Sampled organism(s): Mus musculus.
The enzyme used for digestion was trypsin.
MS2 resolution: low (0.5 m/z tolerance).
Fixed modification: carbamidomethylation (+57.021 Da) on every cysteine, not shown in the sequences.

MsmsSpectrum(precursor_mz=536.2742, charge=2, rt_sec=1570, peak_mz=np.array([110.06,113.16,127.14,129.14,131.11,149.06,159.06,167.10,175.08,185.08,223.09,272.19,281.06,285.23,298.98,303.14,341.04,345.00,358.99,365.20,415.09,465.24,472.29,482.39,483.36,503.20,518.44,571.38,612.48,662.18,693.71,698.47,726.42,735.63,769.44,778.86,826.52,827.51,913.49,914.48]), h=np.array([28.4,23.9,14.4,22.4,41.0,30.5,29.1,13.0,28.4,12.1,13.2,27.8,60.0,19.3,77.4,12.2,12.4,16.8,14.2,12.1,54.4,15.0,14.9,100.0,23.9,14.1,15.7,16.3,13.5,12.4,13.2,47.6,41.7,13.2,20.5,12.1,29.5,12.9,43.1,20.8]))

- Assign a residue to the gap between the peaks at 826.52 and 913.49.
  The gap is 86.97, which matches serine (S), residue mass 87.03.

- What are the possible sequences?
  SASGASEPPLR [99%]

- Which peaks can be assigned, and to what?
  482.39 → y4+
698.47 → y6+
913.49 → y9+
131.11 → a2+
826.52 → y8+
159.06 → b2+
175.08 → y1+
483.36 → y4+ M+1
914.48 → y9+ M+1
769.44 → y7+
285.23 → b4-H2O+
465.24 → y4-NH3+
827.51 → y8+ M+1
303.14 → b4+

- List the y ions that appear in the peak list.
  y1, y4, y6, y7, y8 and y9.

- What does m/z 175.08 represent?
  Peak at m/z 175.08, assigned y1+: the last residue (R), charge 1+.

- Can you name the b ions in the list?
  b2 and b4.